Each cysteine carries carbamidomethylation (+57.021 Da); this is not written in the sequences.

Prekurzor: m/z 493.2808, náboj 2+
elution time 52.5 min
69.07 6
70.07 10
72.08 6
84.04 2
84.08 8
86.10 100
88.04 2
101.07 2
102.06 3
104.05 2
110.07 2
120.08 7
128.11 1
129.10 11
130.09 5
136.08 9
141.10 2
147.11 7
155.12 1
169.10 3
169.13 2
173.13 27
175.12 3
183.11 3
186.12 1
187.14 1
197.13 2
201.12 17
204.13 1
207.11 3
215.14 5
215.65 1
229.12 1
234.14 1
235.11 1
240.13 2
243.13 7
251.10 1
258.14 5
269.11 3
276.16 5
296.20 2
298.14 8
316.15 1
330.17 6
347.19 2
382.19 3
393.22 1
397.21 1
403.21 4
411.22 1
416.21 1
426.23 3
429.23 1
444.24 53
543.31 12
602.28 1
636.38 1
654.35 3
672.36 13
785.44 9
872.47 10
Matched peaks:
  147.11 y1 +K
  276.16 y2 +E
  347.19 y3 +A
  444.24 y4 +P
  543.31 y5 +V
  672.36 y6 +E
  785.44 y7 +I
  393.22 y7++
  872.47 y8 +S
  201.12 b2 +IS
  129.10 y1-H2O
  130.09 y1-NH3
  258.14 y2-H2O
  330.17 y3-NH3
  426.23 y4-H2O
  654.35 y6-H2O
  183.11 b2-H2O
  296.20 b3-H2O
  173.13 a2
  141.10 int. PA-CO
  169.10 int. PA
  169.13 int. VP-CO
  197.13 int. VP
  215.14 int. IE-CO
  229.12 int. EV
  243.13 int. IE
  298.14 int. PAE
  397.21 int. EVPA
  429.23 int. SIEV
  70.07 imm P
  72.08 imm V
  84.04 imm E-H2O
  84.08 imm K-NH3
  86.10 imm L/I
  102.06 imm E
Peptide: ISIEVPAEK (prob. 0.99)
Share of listed intensity explained: 85% | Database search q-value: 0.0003 | Protein match: Putative polygalacturonase (PBR_0366, D8DY17) | Residues: 89-97

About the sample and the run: This one is from Segatella baroniae B14. Recorded for this sample: strain: B14; material: cells; medium: M2-B. The proteins had been digested by trypsin. Data were collected with HCD fragmentation on Q Exactive HF.